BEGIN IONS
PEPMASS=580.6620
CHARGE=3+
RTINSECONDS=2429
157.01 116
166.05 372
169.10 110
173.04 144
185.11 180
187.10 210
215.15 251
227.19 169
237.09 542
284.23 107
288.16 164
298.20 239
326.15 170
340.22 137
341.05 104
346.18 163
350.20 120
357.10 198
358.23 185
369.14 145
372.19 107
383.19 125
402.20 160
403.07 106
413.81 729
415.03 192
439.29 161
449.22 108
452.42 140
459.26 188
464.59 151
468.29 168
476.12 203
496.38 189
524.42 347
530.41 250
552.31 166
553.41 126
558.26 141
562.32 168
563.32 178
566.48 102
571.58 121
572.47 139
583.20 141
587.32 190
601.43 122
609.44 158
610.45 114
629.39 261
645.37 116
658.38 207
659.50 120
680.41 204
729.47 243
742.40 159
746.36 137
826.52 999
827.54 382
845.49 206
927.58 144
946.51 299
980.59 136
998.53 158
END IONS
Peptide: VDMVLAIATPAAQAIAGK
Confidence: secure, 99%
Formula: C77H134N20O23S
Precursor error: -0.6 ppm
Share of listed intensity explained: 36%
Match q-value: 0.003
Neutral mass: 1738.964 Da
Residues whose order the peaks leave open: V1-D2, V4-L5, A14-K18
Explained peaks:
187.10: a(2) or y(2)-NH3
215.15: b(2)
346.18: b(3)
413.81: y(9)^2+
459.26: y(5)
464.59: y(10)^2+
558.26: b(5)
587.32: y(6)
629.39: b(6)
658.38: y(7)
729.47: y(8)
742.40: b(7)
826.52: y(9)
827.54: y(9) isotope
927.58: y(10)
998.53: y(11)

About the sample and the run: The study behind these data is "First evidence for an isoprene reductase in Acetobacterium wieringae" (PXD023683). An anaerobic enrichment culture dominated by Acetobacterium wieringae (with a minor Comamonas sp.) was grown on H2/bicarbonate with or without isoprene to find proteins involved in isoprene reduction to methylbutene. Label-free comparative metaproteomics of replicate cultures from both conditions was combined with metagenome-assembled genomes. Conditions of this sample: organism: enrichment culture (Acetobacterium wieringae and Comamonas sp.); material: cells; medium: H2/bicarbonate minimal medium; treatment: isoprene; time: 10 days. enzyme=trypsin. Spectra from Orbitrap Fusion Lumos, fragmentation method HCD. Fragment masses are of low resolution, good to about 0.5 m/z.